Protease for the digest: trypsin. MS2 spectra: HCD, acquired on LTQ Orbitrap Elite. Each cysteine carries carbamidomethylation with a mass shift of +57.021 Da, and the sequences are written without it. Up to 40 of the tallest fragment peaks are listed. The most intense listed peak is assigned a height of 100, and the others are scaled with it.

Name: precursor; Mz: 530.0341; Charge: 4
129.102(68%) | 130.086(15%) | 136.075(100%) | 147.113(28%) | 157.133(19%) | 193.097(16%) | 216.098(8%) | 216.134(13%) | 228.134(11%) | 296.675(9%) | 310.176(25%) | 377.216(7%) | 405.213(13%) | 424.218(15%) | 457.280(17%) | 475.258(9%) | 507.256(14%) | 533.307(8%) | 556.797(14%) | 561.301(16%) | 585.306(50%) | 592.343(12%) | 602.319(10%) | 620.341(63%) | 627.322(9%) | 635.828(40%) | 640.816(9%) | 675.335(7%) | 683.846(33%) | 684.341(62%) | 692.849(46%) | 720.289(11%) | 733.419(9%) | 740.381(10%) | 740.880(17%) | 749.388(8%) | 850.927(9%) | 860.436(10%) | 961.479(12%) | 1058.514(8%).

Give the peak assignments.
y1-H2O 129.102
y1-NH3 130.086
imm Y 136.075
y1 147.113
int. NT 216.098
b2 216.134
int. LN 228.134
y2 310.176
int. AIGY 405.213
y3 424.218
b5 457.280
y7++ 475.258
y8++ 556.797
y9++ 585.306
a6 592.343
b6 620.341
y10-NH3++ 627.322
y10++ 635.828
y11-H2O++ 683.846
y11-NH3++ 684.341
y11++ 692.849
b7 733.419
y12-H2O++ 740.381
y12-NH3++ 740.880
y12++ 749.388
y14-NH3++ 850.927

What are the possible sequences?
SKAIGYLNTGYQRQLNYK
Reliability: almost certain